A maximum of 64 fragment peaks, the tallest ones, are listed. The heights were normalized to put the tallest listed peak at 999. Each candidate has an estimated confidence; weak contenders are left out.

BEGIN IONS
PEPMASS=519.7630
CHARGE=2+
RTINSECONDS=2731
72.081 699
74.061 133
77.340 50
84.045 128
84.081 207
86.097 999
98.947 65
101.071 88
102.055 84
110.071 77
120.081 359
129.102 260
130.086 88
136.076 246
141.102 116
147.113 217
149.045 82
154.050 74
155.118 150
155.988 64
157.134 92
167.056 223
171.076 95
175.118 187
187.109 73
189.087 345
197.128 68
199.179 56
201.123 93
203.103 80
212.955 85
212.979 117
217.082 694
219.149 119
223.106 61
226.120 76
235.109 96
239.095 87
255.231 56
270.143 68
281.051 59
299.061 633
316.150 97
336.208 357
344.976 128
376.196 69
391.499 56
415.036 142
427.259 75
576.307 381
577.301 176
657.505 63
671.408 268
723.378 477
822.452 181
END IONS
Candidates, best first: {"SEVFSINSR": "high, 99%"}
Mods: none; Elemental formula: C44H71N13O16; Theoretical neutral mass: 1037.5142 Da; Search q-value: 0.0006; From protein: Cubilin (CUBN, F1MKV7); Neutral mass: 1037.511 Da
Assignments: 175.118: y1 +R, 376.196: y3 +NS, 576.307: y5 +SI, 723.378: y6 +F, 822.452: y7 +V, 217.082: b2 +SE, 316.150: b3 +V, 189.087: a2, 201.123: internal-SI, 235.109: internal-FS, 72.081: imm. V, 84.045: imm. E-H2O, 86.097: imm. L/I, 102.055: imm. E, 120.081: imm. F

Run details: The sample originates from Bos taurus. Conditions of this sample: strain: German Holstein; material: kidney cortex and medulla; medium: total mixed ration, 15% crude protein. The sample was digested using trypsin. The mass spectrometer was Q Exactive HF.